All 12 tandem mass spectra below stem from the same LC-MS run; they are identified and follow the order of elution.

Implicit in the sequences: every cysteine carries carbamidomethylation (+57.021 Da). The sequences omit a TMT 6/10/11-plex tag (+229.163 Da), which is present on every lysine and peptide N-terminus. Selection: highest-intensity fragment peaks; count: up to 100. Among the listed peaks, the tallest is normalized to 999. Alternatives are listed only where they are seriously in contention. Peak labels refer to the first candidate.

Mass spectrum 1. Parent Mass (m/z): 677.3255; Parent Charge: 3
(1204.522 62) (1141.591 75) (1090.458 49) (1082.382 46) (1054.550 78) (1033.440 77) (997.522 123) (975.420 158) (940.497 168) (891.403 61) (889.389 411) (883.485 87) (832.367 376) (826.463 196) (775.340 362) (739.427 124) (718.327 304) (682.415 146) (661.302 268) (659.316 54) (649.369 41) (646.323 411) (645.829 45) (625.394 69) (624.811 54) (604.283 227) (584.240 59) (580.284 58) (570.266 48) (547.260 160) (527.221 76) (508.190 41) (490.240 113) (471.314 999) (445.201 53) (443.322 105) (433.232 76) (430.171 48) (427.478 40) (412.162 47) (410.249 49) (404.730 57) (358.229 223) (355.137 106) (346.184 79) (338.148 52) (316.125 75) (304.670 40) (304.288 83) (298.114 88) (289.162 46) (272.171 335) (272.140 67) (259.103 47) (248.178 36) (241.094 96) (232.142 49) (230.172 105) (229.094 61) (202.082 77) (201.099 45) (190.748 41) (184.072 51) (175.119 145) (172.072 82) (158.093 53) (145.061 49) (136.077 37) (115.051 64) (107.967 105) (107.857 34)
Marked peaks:
int(GG)	115.051
int(GS)	145.061
y1-NH3+	158.093
int(GGG)	172.072
y1+	175.119
int(GGS-H2O)	184.072
int(GGS)	202.082
int(GGGG)	229.094
intact tag	230.172
y2+	232.142
int(GGGS)	259.103
y3-NH3+	272.140
y3+	289.162
y4+	346.184
b1+	358.229
a2+	443.322
y13++	445.201
b2+	471.314
y6+	490.240
y7+	547.260
y8+	604.283
b4+	625.394
y9+	661.302
b5+	682.415
y10+	718.327
b6+	739.427
y11+	775.340
b7+	826.463
y12+	832.367
b8+	883.485
y13+	889.389
b9+	940.497
b10+	997.522
y15+	1033.440
b11+	1054.550
y16+	1090.458
b12+	1141.591
y18+	1204.522
Peptide: QIPGGGSGGGGSGGGGGGGGSGGGR - high

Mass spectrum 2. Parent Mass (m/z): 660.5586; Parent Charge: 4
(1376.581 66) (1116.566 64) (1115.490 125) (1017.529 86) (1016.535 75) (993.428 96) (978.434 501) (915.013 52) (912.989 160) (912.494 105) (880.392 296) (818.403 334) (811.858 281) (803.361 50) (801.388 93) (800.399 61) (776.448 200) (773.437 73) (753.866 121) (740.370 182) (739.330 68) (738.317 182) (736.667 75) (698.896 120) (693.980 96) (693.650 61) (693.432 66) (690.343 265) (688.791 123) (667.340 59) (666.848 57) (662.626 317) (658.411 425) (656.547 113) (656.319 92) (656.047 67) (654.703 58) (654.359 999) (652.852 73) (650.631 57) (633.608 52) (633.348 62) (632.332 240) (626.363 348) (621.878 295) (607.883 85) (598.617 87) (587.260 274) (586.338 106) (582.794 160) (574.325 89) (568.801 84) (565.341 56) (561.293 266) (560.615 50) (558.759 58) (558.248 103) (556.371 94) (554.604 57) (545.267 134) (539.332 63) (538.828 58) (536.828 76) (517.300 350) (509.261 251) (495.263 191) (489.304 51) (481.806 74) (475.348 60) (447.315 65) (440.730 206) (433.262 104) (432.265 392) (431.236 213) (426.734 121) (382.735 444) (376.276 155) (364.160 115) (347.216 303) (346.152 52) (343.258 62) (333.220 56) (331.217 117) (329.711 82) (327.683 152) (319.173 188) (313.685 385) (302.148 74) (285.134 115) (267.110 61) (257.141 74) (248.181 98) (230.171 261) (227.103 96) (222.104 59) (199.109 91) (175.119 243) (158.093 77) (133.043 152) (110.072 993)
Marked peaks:
imm H	110.072
imm C(cam)	133.043
y1-NH3+	158.093
y1+	175.119
int(PE-CO)	199.109
int(PE)	227.103
intact tag	230.171
int(HF-CO)	257.141
int(EH)	267.110
int(HF)	285.134
y3-NH3+	302.148
y3+	319.173
b3++	327.683
b1+	331.217
int(HPE-H2O)	346.152
int(HPE)	364.160
b5++	440.730
a2+	489.304
b6++	509.261
b2+	517.300
b11+++	554.604
y9++	558.248
y5+	561.293
b7++	582.794
y14+++	587.260
a3+	626.363
b8++	632.332
b13+++	650.631
b3+	654.359
parent-H2O++++	656.047
y16+++	662.626
y11++	688.791
y6+	690.343
b14+++	693.650
b14+++ 13C	693.980
b15+++	736.667
y12++	738.317
b10-H2O++	753.866
y7-H2O+	800.399
y7-NH3+	801.388
y13++	811.858
y7+	818.403
y14++	880.392
y8+	978.434
y16++	993.428
b6+	1017.529
y9+	1115.490
y11+	1376.581
Peptide: TWHPEHFVCTHCQEEIGSR - high

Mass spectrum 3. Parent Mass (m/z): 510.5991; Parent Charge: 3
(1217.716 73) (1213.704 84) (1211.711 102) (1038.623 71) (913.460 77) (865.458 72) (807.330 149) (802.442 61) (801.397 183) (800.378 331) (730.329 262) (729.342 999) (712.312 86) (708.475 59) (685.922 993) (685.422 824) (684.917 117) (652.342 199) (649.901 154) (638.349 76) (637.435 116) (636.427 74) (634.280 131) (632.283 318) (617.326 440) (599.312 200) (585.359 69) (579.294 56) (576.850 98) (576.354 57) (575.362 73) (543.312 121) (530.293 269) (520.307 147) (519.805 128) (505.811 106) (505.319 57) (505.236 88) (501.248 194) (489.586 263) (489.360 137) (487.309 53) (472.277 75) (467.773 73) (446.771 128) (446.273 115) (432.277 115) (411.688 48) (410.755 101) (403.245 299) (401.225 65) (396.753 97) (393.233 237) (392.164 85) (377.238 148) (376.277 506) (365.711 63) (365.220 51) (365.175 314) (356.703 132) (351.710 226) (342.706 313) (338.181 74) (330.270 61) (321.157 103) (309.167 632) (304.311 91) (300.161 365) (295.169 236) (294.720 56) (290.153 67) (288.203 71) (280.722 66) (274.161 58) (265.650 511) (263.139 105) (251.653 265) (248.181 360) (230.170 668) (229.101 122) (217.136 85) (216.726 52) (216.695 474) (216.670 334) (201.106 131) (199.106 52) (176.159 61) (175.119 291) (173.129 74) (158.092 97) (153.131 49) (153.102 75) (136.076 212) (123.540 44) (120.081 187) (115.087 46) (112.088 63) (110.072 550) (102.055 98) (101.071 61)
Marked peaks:
imm H	110.072
imm R-NH3	112.088
imm Y	136.076
y1-NH3+	158.092
y1+	175.119
intact tag	230.170
b2++	265.650
b3-H2O++	300.161
b3++	309.167
y2-NH3+	321.157
y2+	338.181
b4-H2O++	356.703
y5++	365.175
b4++	365.711
int(PMY)	392.164
b1+	393.233
b5++	401.225
y3+	501.248
b2+	530.293
b3-H2O+	599.312
b3+	617.326
y4+	632.283
y5-NH3+	712.312
y5+	729.342
y6+	800.378
y7+	913.460
Peptide: YHSLAPMYYR - high

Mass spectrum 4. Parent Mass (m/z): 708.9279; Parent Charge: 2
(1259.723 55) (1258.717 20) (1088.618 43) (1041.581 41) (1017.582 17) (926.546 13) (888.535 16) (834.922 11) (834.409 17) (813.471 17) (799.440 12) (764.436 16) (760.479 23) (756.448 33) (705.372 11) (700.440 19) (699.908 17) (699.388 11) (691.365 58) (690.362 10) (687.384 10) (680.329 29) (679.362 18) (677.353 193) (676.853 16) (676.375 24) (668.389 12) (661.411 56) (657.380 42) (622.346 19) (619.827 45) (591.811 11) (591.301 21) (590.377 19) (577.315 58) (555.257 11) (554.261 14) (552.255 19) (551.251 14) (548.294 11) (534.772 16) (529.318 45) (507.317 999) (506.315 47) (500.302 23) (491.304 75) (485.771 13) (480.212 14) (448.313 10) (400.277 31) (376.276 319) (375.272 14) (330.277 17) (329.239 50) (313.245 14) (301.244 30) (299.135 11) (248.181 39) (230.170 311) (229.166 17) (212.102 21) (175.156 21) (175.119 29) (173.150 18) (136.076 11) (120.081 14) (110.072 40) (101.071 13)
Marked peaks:
imm Q	101.071
intact tag	230.170
a1+	301.244
b1+	329.239
y1+	376.276
b2+	400.277
y2+	491.304
b3+	529.318
b4+	657.380
y4+	661.411
b5+	756.448
y5+	760.479
b6+	813.471
y6+	888.535
b7+	926.546
y7+	1017.582
b8+	1041.581
y8+	1088.618
Peptide: VAEQVGIDK - high

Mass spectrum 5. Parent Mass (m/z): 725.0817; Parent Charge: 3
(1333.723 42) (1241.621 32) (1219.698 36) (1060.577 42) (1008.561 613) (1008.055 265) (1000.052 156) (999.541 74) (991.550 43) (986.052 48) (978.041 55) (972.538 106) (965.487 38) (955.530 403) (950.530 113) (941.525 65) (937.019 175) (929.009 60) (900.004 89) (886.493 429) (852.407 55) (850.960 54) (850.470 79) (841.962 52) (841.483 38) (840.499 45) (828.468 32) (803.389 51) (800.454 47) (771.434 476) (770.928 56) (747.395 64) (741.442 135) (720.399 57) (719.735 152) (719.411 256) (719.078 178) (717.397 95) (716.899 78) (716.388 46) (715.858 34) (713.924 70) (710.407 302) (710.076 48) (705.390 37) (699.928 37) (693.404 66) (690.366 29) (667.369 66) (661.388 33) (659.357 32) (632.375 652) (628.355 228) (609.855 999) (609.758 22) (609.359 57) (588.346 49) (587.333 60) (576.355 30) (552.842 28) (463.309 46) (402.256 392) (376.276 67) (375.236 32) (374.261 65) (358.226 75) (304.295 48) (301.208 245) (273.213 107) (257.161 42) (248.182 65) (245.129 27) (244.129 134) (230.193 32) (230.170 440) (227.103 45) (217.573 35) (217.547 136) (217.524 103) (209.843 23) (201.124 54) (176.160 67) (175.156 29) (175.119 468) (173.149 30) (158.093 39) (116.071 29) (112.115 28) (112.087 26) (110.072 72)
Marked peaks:
imm R-NH3	112.087
y1-NH3+	158.093
y1+	175.119
int(TV)	201.124
int(PE)	227.103
intact tag	230.170
y2-NH3+	257.161
a1+	273.213
b1+	301.208
a2+	374.261
y3+	375.236
b2+	402.256
int(DNK)	587.333
y9++	609.855
b4+	628.355
y6+	632.375
y10++	667.369
b9++	713.924
y11++	716.899
y11++ 13C	717.397
parent-H2O+++	719.078
parent-NH3+++	719.411
b5+	741.442
y7+	747.395
b10++	771.434
b6+	840.499
b12-NH3++	841.962
b12++	850.470
y14++	886.493
b13++	900.004
y15++	937.019
b14-H2O++	941.525
b14++	950.530
b7+	955.530
b15-NH3++	991.550
b15++	1000.052
y10+	1333.723
Peptide: ATPEIVDNKDGTVTVR - high

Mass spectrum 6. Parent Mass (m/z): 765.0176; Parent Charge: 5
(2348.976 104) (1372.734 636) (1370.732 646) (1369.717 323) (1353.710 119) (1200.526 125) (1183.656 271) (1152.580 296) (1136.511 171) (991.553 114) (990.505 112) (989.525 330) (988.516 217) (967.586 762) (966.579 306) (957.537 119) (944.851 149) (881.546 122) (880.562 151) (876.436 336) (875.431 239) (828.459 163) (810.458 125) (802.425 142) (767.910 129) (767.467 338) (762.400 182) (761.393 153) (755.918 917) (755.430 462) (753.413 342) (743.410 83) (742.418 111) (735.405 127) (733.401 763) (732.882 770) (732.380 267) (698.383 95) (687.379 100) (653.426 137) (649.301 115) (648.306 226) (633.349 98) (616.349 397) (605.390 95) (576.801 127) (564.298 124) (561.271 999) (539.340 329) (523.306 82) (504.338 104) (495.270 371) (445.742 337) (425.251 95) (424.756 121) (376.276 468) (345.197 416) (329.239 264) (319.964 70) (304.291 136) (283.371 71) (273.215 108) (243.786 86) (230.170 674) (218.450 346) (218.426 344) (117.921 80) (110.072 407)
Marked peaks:
imm H	110.072
intact tag	230.170
a1+	273.215
y1+	376.276
b6++	445.742
b7++	495.270
y2+	504.338
y8++	564.298
b8++	576.801
y3+	605.390
b4+	616.349
b9++	633.349
b5-H2O+	735.405
b5+	753.413
b12-H2O++	767.910
y21+++	944.851
b7+	989.525
b8+	1152.580
Peptide: ALSDHHVYLEGTLLKPNM(ox)VTPGHACTQK - fairly high
Likely interfering peptide: DTDSINLYK, charge 2, m/z 763.93; its peaks: y2+ 539.340, b3+ 561.271, b4+ 648.306, b5+ 761.393, b6+ 875.431, b7+ 988.516

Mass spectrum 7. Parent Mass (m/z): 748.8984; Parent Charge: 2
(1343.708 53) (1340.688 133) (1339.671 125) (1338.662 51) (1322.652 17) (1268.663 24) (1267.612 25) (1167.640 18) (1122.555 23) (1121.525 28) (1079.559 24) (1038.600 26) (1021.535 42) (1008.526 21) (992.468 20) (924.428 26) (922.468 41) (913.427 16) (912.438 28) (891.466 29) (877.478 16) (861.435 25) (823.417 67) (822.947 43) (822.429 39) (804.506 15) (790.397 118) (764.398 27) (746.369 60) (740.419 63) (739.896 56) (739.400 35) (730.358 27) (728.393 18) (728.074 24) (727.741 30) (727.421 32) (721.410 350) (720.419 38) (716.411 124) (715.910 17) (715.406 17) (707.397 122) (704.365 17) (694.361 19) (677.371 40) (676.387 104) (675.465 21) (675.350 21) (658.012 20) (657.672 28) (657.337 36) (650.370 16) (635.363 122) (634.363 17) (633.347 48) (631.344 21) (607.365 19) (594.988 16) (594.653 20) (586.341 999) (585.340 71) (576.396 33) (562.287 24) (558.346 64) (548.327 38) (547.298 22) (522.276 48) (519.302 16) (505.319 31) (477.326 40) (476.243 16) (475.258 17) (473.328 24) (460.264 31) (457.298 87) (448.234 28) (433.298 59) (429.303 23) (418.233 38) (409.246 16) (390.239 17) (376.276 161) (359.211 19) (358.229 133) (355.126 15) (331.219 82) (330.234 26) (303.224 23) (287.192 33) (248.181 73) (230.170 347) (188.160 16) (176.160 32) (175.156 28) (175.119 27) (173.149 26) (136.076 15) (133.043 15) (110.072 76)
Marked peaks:
intact tag	230.170
b1+	287.192
y1+	376.276
a2+	390.239
b2+	418.233
b3+	475.258
y2+	505.319
b4+	562.287
y4+	707.397
parent-H2O++	739.896
b6+	790.397
y5+	822.429
b7+	861.435
b8+	992.468
y8+	1079.559
b9+	1121.525
Peptide: GMGSLDAMEK - fairly high
Likely interfering peptide: TESFEVVTK, charge 2, m/z 749.43; its peaks: b2+ 460.264, y2+ 477.326, y3+ 576.396, y4+ 675.465, b4+ 694.361, y5+ 804.506, b6+ 922.468, b7+ 1021.535, y7+ 1038.600, y8+ 1167.640

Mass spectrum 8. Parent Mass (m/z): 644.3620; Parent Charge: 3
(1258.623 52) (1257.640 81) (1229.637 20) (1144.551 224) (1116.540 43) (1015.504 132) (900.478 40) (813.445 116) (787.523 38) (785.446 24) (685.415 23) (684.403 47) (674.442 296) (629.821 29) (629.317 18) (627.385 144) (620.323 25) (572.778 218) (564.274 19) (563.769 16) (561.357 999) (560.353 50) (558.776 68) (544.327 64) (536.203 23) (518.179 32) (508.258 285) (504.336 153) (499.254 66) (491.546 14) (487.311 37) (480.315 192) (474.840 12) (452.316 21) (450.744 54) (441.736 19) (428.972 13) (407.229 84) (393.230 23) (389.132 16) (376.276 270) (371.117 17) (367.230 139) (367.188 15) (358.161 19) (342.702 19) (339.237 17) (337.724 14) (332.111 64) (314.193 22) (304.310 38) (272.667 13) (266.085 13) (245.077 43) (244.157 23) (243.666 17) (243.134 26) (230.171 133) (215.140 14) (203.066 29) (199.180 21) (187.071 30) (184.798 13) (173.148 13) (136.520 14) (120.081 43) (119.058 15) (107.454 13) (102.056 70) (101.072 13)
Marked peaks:
imm Q	101.072
imm E	102.056
imm F	120.081
int(GE)	187.071
int(SD)	203.066
int(EL-CO)	215.140
intact tag	230.171
int(EL)	243.134
y2-NH3++	244.157
int(DE)	245.077
y3-NH3++	272.667
b3++	314.193
int(ESD)	332.111
y4++	337.724
a1+	339.237
b4++	342.702
int(DEL)	358.161
b1+	367.230
y1+	376.276
int(GESD)	389.132
b5++	407.229
b6-H2O++	441.736
b6++	450.744
a2+	452.316
b2+	480.315
y2-NH3+	487.311
b7-H2O++	499.254
y2+	504.336
b7++	508.258
y3-NH3+	544.327
y3+	561.357
b8-H2O++	563.769
b8-H2O++ 13C	564.274
b8++	572.778
b9-H2O++	620.323
b3+	627.385
b9++	629.317
y4+	674.442
b4+	684.403
y5+	787.523
b5+	813.445
b6+	900.478
b7+	1015.504
b8+	1144.551
a9+	1229.637
b9+	1257.640
Peptide: HIFGESDELIGQK - high

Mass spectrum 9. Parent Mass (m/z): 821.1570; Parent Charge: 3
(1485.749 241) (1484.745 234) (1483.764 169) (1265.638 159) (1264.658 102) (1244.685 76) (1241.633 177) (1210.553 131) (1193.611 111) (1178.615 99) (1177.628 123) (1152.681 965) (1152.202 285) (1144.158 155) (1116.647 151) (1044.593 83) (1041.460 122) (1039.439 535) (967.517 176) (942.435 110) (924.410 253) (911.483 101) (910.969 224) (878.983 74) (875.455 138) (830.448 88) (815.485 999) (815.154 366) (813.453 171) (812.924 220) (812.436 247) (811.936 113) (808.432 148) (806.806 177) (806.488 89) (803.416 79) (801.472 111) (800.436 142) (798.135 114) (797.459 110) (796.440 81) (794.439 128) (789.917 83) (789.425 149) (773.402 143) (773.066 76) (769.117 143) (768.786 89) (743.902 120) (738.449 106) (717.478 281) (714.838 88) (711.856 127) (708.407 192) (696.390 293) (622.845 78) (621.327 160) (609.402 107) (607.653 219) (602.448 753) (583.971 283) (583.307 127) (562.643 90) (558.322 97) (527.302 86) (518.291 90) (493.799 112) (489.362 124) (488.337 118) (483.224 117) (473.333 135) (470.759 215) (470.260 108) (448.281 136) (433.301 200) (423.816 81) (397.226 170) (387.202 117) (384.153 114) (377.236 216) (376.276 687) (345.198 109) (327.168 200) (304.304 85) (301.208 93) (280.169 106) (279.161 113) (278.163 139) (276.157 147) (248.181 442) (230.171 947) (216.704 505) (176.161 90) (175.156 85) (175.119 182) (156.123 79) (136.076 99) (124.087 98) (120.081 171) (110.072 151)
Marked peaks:
intact tag	230.171
b1+	301.208
y1+	376.276
y3++	423.816
y4++	488.337
b7++	493.799
b8++	558.322
y6++	609.402
b9++	622.845
y8++	738.449
b11++	743.902
b12++	808.432
parent-H2O+++	815.154
parent-NH3+++	815.485
b9+	1244.685
Peptide: ASTLLRDEELEEIKK - high

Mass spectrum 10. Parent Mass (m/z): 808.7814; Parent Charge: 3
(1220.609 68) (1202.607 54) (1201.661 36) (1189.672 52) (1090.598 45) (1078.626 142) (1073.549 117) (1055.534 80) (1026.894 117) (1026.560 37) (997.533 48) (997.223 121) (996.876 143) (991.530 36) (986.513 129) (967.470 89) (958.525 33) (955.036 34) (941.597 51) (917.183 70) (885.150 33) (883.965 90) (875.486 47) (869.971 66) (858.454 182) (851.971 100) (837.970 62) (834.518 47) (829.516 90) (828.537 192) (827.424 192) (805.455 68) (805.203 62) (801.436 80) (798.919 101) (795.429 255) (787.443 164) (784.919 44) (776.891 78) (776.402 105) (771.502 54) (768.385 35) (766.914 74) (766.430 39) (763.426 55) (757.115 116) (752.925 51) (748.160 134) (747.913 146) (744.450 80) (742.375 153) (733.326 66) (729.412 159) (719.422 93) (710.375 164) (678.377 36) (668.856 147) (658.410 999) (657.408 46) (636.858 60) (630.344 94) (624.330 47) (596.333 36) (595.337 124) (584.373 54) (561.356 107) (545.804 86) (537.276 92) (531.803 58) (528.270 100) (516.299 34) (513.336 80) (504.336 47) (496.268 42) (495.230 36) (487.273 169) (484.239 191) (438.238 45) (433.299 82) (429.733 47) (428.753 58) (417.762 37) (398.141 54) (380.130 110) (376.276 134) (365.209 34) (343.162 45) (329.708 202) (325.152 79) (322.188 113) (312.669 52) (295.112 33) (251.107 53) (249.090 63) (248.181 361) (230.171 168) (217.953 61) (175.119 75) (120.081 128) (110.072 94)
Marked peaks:
intact tag	230.171
y5++	329.708
y1+	376.276
y2+	433.299
b4++	496.268
y3+	504.336
b5++	545.804
y4+	561.356
b6++	595.337
y5+	658.410
b7++	668.856
b8++	742.375
y6+	771.502
b9++	798.919
b10++	827.424
b11++	883.965
y8+	941.597
b4+	991.530
b5+	1090.598
b6+	1189.672
Peptide: KDCEVVM(ox)M(ox)IGLPGAGK - high

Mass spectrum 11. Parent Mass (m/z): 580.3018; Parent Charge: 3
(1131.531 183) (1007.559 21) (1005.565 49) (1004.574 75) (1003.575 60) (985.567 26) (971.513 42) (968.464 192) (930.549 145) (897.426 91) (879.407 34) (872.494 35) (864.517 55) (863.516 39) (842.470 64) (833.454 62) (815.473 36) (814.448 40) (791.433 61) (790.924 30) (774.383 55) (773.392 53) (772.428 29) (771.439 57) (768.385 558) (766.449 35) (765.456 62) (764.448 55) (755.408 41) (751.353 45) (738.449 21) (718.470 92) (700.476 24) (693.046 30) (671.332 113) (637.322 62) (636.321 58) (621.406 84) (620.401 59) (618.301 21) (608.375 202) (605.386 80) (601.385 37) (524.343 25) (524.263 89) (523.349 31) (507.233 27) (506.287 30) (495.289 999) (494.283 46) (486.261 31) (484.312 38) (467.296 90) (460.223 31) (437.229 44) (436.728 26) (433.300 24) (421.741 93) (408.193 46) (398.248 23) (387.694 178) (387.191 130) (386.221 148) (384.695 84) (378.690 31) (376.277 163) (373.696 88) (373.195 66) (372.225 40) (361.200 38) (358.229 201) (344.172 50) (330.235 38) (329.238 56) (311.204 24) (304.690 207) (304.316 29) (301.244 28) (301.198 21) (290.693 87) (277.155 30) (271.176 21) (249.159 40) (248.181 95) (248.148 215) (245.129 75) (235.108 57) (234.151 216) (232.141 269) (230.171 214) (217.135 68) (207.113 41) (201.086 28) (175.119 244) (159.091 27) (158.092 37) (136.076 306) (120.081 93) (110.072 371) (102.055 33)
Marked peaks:
imm E	102.055
imm H	110.072
imm F	120.081
imm Y	136.076
y1-NH3+	158.092
imm W	159.091
y1+	175.119
int(AE)	201.086
int(YA-CO)	207.113
int(PF-CO)	217.135
intact tag	230.171
int(YA)	235.108
int(PF)	245.129
b2++	248.148
int(IY-CO)	249.159
int(IY)	277.155
b3++	304.690
a1+	330.235
y2-NH3+	344.172
b1+	358.229
y2+	361.200
y5++	384.695
b4++	386.221
int(PFY)	408.193
b5++	421.741
a2+	467.296
b6++	486.261
b2+	495.289
y3-NH3+	507.233
y3+	524.263
b3+	608.375
y4+	671.332
y5-NH3+	751.353
y5+	768.385
b4+	771.439
b10-NH3++	774.383
b5+	842.470
y6+	897.426
y7+	968.464
b6+	971.513
y8+	1131.531
Peptide: QHIYAEPFYWR - high

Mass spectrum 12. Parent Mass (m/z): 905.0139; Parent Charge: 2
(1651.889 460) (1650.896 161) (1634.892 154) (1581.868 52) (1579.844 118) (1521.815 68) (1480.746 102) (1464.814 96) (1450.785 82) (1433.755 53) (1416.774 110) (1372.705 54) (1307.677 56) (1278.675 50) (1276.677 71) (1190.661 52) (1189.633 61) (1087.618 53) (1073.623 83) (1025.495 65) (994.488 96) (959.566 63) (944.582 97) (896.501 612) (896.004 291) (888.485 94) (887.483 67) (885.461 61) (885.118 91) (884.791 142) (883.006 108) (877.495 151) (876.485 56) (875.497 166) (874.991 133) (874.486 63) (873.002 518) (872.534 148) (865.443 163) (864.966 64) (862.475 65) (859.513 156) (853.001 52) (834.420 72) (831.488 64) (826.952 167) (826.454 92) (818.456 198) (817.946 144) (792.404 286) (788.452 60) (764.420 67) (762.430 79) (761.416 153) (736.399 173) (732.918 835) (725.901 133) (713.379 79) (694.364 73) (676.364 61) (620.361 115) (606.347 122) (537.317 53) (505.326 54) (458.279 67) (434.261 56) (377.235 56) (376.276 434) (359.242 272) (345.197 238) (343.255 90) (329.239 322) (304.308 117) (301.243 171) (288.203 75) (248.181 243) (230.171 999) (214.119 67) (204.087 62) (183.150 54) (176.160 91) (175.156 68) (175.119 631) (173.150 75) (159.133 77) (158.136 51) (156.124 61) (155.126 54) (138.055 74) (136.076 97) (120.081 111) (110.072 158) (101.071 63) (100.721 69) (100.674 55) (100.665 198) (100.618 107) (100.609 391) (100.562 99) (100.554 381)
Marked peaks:
imm F	120.081
y1+	175.119
intact tag	230.171
y2+	288.203
b1+	345.197
y3+	359.242
b2+	458.279
b5++	537.317
y9++	676.364
b8++	725.901
y10++	732.918
y6+	736.399
b9++	761.416
b10++	817.946
y7+	865.443
parent-H2O++	896.004
parent-NH3++	896.501
b4+	944.582
y8+	994.488
b5+	1073.623
b8-NH3+	1433.755
b8+	1450.785
y10+	1464.814
b9+	1521.815
b10+	1634.892
Peptide: DLKEEFTEALR - high

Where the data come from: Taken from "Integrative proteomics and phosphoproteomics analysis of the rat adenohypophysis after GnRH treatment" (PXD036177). The sample was obtained from Rattus norvegicus. The study asks how gonadotropin-releasing hormone (GnRH) stimulation changes protein abundance and protein phosphorylation in the rat adenohypophysis, in relation to FSH synthesis and secretion. Male rats received a GnRH analog (gonadorelin) or served as negative controls, three pooled replicates per group. Samples were TMT-labelled, combined, fractionated by high-pH HPLC and analysed for the proteome and an IMAC-enriched phosphoproteome. The peptides come from proteins digested with trypsin. MS instrument: Q Exactive HF | fragmentation: HCD.